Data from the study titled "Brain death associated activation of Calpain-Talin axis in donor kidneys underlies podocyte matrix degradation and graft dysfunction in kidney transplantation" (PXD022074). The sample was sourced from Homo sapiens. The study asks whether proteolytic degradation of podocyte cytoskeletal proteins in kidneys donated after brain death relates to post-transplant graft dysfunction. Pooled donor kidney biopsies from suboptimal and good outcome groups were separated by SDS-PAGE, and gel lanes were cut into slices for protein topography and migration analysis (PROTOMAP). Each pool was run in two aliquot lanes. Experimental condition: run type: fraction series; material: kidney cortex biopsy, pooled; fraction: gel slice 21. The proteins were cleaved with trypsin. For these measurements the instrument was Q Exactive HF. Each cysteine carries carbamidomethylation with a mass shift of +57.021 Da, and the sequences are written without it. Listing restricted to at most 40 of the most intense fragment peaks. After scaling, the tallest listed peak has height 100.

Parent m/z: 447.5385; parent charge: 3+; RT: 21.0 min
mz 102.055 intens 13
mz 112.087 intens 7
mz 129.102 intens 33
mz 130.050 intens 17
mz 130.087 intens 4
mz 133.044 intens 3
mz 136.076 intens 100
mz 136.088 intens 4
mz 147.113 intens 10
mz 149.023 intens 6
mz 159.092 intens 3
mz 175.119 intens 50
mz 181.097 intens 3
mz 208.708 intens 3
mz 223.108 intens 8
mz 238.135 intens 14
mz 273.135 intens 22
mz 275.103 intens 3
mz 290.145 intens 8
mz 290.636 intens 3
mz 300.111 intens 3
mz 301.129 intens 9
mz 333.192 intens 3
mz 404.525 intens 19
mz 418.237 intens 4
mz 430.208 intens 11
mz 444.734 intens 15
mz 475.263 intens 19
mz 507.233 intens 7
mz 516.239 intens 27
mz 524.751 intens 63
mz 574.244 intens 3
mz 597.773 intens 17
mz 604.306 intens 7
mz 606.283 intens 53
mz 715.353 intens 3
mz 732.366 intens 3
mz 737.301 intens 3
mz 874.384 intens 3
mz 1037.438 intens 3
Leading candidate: (ac)-SYCRQEGKDR
Probability correct: 0.99
Formula: C53H85N19O20S
Calculated mass: 1339.5939 Da
Protein's organism: Homo sapiens
Neutral mass: 1339.594 Da
Fragment matches:
175.119 y1
290.145 y2
418.237 y3
475.263 y4
238.135 y4^2
604.306 y5
732.366 y6
444.734 y7^2
524.751 y8^2
606.283 y9^2
404.525 y9^3
130.050 b1
737.301 b5
516.239 y8-17^2
597.773 y9-17^2
275.103 b2-18
102.055 a1
574.244 int. CRQE
112.087 immonium R-17
133.044 immonium C(cam)
136.076 immonium Y